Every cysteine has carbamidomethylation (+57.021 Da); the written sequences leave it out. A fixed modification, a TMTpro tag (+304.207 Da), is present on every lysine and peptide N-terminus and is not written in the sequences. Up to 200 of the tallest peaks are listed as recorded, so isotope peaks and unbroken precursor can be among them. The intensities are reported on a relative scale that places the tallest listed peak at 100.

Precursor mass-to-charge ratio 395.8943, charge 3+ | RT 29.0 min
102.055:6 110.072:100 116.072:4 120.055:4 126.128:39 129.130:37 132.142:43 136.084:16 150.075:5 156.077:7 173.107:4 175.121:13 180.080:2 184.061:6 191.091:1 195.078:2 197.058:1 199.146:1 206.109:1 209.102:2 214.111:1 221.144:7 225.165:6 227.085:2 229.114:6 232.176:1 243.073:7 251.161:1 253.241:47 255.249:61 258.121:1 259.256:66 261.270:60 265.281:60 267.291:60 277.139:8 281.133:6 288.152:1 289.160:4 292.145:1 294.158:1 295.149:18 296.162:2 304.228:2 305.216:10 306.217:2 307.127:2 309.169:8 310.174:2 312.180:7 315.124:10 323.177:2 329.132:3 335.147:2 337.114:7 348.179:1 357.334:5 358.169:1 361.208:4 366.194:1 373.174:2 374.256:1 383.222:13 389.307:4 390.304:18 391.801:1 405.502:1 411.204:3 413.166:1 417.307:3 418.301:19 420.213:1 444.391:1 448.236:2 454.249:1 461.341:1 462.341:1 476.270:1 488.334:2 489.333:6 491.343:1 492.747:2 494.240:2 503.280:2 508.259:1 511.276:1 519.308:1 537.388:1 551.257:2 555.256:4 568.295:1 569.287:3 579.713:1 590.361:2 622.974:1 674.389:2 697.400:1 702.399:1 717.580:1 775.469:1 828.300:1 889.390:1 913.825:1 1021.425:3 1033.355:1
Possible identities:
  IAEGGAAHR 98%
Modifications: only the fixed ones | Elemental formula: C44[13C]7H85N15[15N]2O15 | Calculated mass: 1184.6587 Da | Backbone bonds with an ion: 8 of 8 | Neutral mass: 1184.661 Da | Order taken from the database: none
Peak annotations: imm. E = 102.055, imm. H = 110.072, tag reporter = 126.128, tag reporter = 129.130, tag reporter = 132.142, y1 = 175.121, y2-17 = 295.149, intact tag = 305.216, intact tag M+1 = 306.217, y2 = 312.180, y3-17 = 366.194, y3 = 383.222, a1 = 390.304, b1 = 418.301, y4 = 454.249, a2 = 461.341, a2 M+1 = 462.341, b2 = 489.333, y5-17 = 494.240, y5 = 511.276, y6 = 568.295

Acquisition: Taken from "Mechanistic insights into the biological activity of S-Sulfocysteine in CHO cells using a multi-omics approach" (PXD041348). Taxonomy: Cricetulus griseus. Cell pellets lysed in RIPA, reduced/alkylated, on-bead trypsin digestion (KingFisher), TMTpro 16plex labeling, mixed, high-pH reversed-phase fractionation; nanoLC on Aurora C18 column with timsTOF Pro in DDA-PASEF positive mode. Experimental condition: run type: fraction series; strain: CHO-K1 GS; material: cells; extract: tryptic peptides, high pH reversed-phase fraction; fraction: fraction 2. The peptides come from proteins digested with trypsin. Acquired on timsTOF Pro.